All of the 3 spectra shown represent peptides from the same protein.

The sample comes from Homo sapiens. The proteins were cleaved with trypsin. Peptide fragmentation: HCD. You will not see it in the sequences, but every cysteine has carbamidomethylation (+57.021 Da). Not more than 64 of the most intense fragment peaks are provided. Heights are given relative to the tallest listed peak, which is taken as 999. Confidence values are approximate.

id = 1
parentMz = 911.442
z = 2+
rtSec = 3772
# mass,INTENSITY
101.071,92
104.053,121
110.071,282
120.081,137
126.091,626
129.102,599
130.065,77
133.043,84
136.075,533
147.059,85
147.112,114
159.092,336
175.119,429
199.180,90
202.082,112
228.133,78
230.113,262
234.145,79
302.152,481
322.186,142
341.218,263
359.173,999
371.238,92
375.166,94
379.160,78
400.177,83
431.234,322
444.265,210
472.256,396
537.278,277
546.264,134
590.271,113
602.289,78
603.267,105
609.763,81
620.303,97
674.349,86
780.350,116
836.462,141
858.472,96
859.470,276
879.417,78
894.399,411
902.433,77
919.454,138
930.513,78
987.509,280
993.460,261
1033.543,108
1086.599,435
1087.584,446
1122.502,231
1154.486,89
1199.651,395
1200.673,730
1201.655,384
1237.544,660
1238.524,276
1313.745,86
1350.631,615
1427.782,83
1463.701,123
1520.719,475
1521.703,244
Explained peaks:
359.173	b3
1237.544	y10
1350.631	y11
302.152	b2
1520.719	y13
175.119	y1
894.399	y7
472.256	b4
537.278	y4
993.460	y8
1122.502	y9
120.081	immonium F
1463.701	y12
104.053	immonium M
780.350	y6
101.071	immonium Q
902.433	precursor-H2O++
Call: [Acetyl]-MKGLIDEVNQDFTNR, probability 0.99

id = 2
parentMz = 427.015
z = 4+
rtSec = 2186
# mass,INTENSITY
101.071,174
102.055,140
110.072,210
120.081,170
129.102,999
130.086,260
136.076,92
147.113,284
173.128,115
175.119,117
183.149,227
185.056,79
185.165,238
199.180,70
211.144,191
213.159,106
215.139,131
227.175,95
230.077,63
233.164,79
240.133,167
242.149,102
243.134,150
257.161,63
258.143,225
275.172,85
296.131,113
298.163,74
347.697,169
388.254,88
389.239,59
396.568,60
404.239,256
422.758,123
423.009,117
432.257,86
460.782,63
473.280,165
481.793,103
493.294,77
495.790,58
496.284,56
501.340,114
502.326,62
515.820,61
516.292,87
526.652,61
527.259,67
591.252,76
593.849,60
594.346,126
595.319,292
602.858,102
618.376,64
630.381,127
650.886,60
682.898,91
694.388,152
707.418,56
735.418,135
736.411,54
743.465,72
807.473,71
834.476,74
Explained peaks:
129.102	y1-H2O
147.113	y1
130.086	y1-NH3
258.143	y2-NH3
110.072	immonium H
211.144	b2-NH3
101.071	immonium Q
473.280	b8-NH3++
102.055	immonium E
630.381	y5
594.346	b10-NH3++
422.758	precursor-NH3++++
423.009	precursor-NH3++++ 13C
501.340	y4
481.793	b8++
602.858	b10++
682.898	y11++
388.254	y3
275.172	y2
493.294	y12+++
743.465	y6
618.376	y10++
257.161	y2-H2O
593.849	b10-H2O++
650.886	b11-NH3++
496.284	y8-NH3++
Call: KVIEKVQHIQ[Deamidated]LLQK, probability 0.99

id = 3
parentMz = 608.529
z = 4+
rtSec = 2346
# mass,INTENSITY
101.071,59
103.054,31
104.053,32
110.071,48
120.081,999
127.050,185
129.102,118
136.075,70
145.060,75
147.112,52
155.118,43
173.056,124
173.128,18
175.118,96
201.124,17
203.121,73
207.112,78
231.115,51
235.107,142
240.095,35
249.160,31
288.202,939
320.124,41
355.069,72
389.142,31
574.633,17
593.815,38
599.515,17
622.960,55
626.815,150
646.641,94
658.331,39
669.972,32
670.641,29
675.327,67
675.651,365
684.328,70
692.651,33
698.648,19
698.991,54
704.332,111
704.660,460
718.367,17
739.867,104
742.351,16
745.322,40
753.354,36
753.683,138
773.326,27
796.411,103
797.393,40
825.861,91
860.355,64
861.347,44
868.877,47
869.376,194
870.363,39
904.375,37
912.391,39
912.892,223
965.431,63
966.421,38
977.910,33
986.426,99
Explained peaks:
120.081	immonium F
288.202	y2
704.660	y18+++
675.651	y17+++
626.815	y10++
235.107	internal FS
753.683	y19+++
173.056	b2
175.118	y1
646.641	y16+++
207.112	internal FS-CO
145.060	a2
684.328	y11++
136.075	immonium Y
675.327	y11-H2O++
622.960	y15+++
320.124	b3
389.142	b4-H2O
718.367	y6
Call: GDFSSANNRDN[Deamidated]TYNRVSEDLR, probability 0.85; GDFSSANN[Deamidated]RDNTYNRVSEDLR, probability 0.05
The site of the modification is ambiguous.

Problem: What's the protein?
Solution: Fibrinogen alpha chain (FGA, P02671).

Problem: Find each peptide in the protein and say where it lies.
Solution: MKGLIDEVNQDFTNR (70-84), GDFSSANNRDNTYNRVSEDLR (115-135), KVIEKVQHIQLLQK (144-157).

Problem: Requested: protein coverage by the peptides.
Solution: They account for 50 of the protein's 866 residues (6%).